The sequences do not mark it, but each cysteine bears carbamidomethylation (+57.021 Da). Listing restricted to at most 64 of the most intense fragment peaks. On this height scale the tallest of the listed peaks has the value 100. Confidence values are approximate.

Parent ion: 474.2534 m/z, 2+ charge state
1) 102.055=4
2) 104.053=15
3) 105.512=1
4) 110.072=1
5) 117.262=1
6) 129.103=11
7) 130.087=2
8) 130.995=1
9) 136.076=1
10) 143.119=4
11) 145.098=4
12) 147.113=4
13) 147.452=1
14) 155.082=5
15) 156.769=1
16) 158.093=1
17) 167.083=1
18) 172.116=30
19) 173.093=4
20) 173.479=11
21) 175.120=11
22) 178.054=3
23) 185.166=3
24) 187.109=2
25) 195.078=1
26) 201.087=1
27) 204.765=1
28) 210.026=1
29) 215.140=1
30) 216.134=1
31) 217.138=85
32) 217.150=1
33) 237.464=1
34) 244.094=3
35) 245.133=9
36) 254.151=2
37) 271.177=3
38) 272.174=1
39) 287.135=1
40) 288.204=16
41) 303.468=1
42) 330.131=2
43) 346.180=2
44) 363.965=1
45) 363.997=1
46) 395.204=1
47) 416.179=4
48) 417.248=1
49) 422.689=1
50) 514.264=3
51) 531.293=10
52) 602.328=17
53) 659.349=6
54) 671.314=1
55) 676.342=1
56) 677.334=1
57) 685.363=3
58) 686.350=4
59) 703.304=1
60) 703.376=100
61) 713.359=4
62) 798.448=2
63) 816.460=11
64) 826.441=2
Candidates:
1. MITANEIR, probability 99%
Elemental formula: C39H70N12O13S; Mass error: +1.7 ppm; Share of listed intensity explained: 73%; Protein match: Alanine--tRNA ligase (alaS, P61700); Precursor neutral mass: 946.492 Da
Identified fragments:
1) 102.055=4 [Imm-E]
2) 104.053=15 [Imm-M]
3) 105.512=1 [none]
4) 110.072=1 [none]
5) 117.262=1 [none]
6) 129.103=11 [none]
7) 130.087=2 [none]
8) 130.995=1 [none]
9) 136.076=1 [none]
10) 143.119=4 [none]
11) 145.098=4 [internal-TA-CO]
12) 147.113=4 [none]
13) 147.452=1 [none]
14) 155.082=5 [internal-TA-H2O]
15) 156.769=1 [none]
16) 158.093=1 [y1-NH3]
17) 167.083=1 [none]
18) 172.116=30 [none]
19) 173.093=4 [internal-TA]
20) 173.479=11 [none]
21) 175.120=11 [y1]
22) 178.054=3 [none]
23) 185.166=3 [none]
24) 187.109=2 [none]
25) 195.078=1 [none]
26) 201.087=1 [none]
27) 204.765=1 [none]
28) 210.026=1 [none]
29) 215.140=1 [internal-IT]
30) 216.134=1 [none]
31) 217.138=85 [a2]
32) 217.150=1 [none]
33) 237.464=1 [none]
34) 244.094=3 [internal-NE]
35) 245.133=9 [b2]
36) 254.151=2 [none]
37) 271.177=3 [y2-NH3]
38) 272.174=1 [none]
39) 287.135=1 [internal-TAN]
40) 288.204=16 [y2]
41) 303.468=1 [none]
42) 330.131=2 [none]
43) 346.180=2 [b3]
44) 363.965=1 [none]
45) 363.997=1 [none]
46) 395.204=1 [none]
47) 416.179=4 [internal-TANE]
48) 417.248=1 [y3]
49) 422.689=1 [none]
50) 514.264=3 [y4-NH3]
51) 531.293=10 [y4]
52) 602.328=17 [y5]
53) 659.349=6 [none]
54) 671.314=1 [none]
55) 676.342=1 [none]
56) 677.334=1 [none]
57) 685.363=3 [y6-H2O]
58) 686.350=4 [y6-NH3]
59) 703.304=1 [none]
60) 703.376=100 [y6]
61) 713.359=4 [none]
62) 798.448=2 [y7-H2O]
63) 816.460=11 [y7]
64) 826.441=2 [none]

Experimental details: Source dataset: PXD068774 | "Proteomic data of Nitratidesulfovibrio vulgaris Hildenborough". This sample is of Nitratidesulfovibrio vulgaris str. Hildenborough origin. Sample conditions: strain: Hildenborough DSM 644; material: whole cell pellet; treatment: no sulfamethoxazole; dose: 0 µM; medium: hydrogen, acetate, sulfate; time: day 31, late stationary phase; extract: tryptic digest of crude extract. Protein cleavage by trypsin. Tandem mass spectra were obtained on Orbitrap Fusion by means of HCD fragmentation.